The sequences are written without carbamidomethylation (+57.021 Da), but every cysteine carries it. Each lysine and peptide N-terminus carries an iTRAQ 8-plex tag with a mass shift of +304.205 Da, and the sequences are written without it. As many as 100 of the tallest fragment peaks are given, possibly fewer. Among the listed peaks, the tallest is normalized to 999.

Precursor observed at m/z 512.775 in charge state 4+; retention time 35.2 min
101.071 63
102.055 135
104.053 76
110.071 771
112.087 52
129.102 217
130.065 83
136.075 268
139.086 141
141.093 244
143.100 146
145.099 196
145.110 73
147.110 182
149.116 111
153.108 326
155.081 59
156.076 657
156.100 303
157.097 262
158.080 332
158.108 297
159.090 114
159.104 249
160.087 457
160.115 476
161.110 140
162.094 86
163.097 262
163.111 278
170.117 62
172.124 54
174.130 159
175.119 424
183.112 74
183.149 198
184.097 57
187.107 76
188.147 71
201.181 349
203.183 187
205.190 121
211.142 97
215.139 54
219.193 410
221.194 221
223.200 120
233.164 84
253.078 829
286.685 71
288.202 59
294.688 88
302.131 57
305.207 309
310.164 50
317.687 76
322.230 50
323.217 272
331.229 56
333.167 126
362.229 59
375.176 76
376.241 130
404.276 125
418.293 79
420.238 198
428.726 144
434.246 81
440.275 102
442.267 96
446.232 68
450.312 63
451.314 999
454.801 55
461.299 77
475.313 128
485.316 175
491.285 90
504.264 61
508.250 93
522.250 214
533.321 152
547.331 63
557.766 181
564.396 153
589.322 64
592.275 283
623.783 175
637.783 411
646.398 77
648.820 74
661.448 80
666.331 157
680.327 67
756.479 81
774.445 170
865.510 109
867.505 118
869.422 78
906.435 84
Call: DLEEDHACIPLK [very high, 99%]
Modifications: only the fixed ones
Matched intensity: 20%
Cleavages seen: 9 of 11
Observed mass: 2047.071 Da
Ions assigned: 451.314 (y1); 110.071 (imm H); 637.783 (b8++); 522.250 (b6++); 420.238 (b1); 557.766 (b7++); 564.396 (y2); 533.321 (b2); 102.055 (imm E); 906.435 (b5); 661.448 (y3); 331.229 (y3++)

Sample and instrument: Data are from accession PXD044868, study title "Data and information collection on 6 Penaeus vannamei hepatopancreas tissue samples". Organism: Penaeus vannamei. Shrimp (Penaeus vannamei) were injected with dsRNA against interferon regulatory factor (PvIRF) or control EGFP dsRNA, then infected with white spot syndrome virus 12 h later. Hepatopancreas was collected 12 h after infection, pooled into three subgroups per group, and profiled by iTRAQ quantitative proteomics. Sample conditions: material: hepatopancreas; treatment: white spot syndrome virus infection; time: 12 h post infection. The enzyme used for digestion was trypsin. Acquired on Q Exactive HF.